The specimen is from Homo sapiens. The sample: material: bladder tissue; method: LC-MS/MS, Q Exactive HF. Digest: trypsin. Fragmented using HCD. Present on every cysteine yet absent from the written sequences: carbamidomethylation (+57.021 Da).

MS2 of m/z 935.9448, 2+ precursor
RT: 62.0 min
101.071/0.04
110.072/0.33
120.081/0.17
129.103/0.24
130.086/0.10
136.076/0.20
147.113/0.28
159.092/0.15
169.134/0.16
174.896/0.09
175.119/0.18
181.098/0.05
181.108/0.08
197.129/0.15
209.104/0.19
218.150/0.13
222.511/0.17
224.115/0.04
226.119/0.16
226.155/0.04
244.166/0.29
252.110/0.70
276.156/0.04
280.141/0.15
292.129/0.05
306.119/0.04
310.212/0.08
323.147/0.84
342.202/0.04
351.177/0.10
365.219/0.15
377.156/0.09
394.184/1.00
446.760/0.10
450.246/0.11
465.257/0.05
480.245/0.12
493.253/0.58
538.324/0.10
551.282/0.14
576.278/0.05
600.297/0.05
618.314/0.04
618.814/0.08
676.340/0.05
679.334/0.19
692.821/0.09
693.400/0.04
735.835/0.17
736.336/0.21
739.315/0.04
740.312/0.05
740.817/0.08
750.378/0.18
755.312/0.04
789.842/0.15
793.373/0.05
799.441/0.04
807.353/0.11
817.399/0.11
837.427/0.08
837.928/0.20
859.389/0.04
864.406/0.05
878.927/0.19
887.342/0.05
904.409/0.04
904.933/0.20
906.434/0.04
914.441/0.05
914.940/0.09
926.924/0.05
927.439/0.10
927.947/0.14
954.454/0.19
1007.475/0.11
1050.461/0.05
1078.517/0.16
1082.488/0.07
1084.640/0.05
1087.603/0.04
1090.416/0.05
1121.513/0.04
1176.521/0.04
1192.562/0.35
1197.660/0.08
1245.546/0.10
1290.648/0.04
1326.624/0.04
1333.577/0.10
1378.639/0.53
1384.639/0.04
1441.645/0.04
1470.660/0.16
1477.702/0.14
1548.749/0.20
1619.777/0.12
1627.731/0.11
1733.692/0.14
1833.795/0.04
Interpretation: (+43.01)-AHAAVWNAQEAQADFAK, 0.99
Mods: carbamylation on the N-terminus; Chemical formula: C82H119N25O26; Theoretical neutral mass: 1869.8758 Da; Bond coverage: 14 of 16; Protein: AH receptor-interacting protein (AIP, O00170); Species: Homo sapiens
Identified fragments: immonium Q (101.071), immonium H (110.072), immonium F (120.081), y1-H2O (129.103), y1-NH3 (130.086), y1 (147.113), immonium W (159.092), internal-HA-CO (181.108), internal-HA (209.104), y2 (218.150), a2 (224.115), b2 (252.110), internal-HAA (280.141), b3 (323.147), y3 (365.219), b4 (394.184), a5 (465.257), y4 (480.245), b5 (493.253), y5 (551.282), b6 (679.334), y7 (750.378), b7 (793.373), b8 (864.406), y16++ (878.927), prec-NH3++ (927.439), prec-NH3++ isotope (927.947), y9 (1007.475), y10 (1078.517), b10 (1121.513), y12 (1378.639), y13 (1477.702), y14 (1548.749), y15 (1619.777)